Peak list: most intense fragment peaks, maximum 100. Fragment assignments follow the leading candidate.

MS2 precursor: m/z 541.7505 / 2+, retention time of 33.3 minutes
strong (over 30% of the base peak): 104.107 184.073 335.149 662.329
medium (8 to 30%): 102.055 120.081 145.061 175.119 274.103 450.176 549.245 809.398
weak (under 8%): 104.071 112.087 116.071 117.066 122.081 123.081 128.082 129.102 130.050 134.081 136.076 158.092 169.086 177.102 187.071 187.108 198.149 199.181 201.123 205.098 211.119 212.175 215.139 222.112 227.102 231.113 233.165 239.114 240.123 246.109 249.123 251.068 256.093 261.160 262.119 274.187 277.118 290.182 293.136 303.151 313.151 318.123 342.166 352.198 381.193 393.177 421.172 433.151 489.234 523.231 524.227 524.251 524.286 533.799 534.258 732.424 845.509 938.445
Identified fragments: 175.12: y1 +R, 335.15: y2 +C[Carbamidomethyl], 450.18: y3 +D, 549.25: y4 +V, 662.33: y5 +L, 809.40: y6 +F, 938.45: y7 +E, 145.06: b2 +SG, 274.10: b3 +E, 421.17: b4 +F, 534.26: b5 +L, 158.09: y1-NH3, 318.12: y2-NH3, 433.15: y3-NH3, 489.23: y8-H2O 2+, 256.09: b3-H2O, 117.07: a2, 246.11: a3, 393.18: a4, 187.07: int GE, 233.17: int FL-CO, 249.12: int EF-CO, 261.16: int FL, 277.12: int EF, 102.06: E immonium, 112.09: R-NH3 immonium, 120.08: F immonium
Possible peptides:
  SGEFLVDC[Carbamidomethyl]R (99%)
Elemental formula: C45H71N13O16S
Calculated mass: 1081.4862 Da
Cleavages seen: 7 of 8

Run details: A palaeoproteomic workflow was tested on laboratory paint reconstructions (mock-ups with egg or animal glue binders and various pigments, sampled as large and small samples) and then applied to micro-samples from a 15th-century panel painting to identify proteinaceous binders and their species of origin. This run is the large sample from paint mock-up C. Sample details: material: paint reconstruction (mock-up). Digested with trypsin. How were the ions fragmented? By HCD.